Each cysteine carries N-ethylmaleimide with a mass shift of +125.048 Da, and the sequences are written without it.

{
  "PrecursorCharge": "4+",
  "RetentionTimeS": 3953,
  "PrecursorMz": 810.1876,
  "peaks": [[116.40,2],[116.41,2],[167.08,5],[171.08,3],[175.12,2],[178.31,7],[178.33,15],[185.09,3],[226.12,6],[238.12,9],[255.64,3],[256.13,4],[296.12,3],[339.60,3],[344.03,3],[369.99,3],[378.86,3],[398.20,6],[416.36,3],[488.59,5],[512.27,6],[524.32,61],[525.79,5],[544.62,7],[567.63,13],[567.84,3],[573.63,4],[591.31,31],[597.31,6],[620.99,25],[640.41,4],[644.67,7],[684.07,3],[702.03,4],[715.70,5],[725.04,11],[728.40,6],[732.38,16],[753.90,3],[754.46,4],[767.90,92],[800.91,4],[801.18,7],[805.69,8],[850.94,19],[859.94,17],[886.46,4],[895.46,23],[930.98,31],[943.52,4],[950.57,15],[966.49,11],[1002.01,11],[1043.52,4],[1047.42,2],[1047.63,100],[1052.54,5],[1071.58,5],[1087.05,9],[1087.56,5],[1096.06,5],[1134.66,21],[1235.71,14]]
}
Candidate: RQDLSKPPQPSSAAAPSAAAATSPPVNPLAALR
Conf.: very high
PTMs: none; Elemental formula: C140H233N43O45; Intensity explained: 80%; Backbone bonds with an ion: 16 of 32; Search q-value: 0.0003; From protein: protein-tyrosine-phosphatase (FGENESH: predicted gene_6.378, A0A0K3CGE1); Residues: 332-364; Organism: Rhodotorula toruloides; Precursor neutral mass: 3236.721 Da
Ion assignments:
- 167.08: internal PS-H2O
- 175.12: y1+
- 185.09: internal PS
- 226.12: internal PQ
- 238.12: internal APS-H2O
- 256.13: internal APS
- 398.20: internal PSAAA
- 488.59: b14+++
- 512.27: b15+++
- 524.32: y10++
- 525.79: b9++
- 544.62: b16+++
- 567.84: y11++
- 573.63: b17+++
- 597.31: b18+++
- 620.99: b19+++
- 640.41: y6+
- 644.67: b20+++
- 702.03: b22+++
- 728.40: b6+
- 732.38: b14++
- 754.46: y7+
- 767.90: b15++
- 805.69: prec-H2O++++
- 850.94: b17-H2O++
- 859.94: b17++
- 886.46: b18-H2O++
- 895.46: b18++
- 930.98: b19++
- 950.57: y9+
- 966.49: b20++
- 1002.01: b21++
- 1047.63: y10+
- 1052.54: b22++
- 1087.05: b23-H2O++
- 1096.06: b23++
- 1134.66: y11+
- 1235.71: y12+

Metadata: Species in the dataset: Yarrowia lipolytica and Rhodotorula toruloides. Sample conditions: strain: IFO0880; material: cells; method: label-free data-dependent acquisition, Orbitrap Fusion Lumos. Protein cleavage by trypsin. Fragmentation | HCD.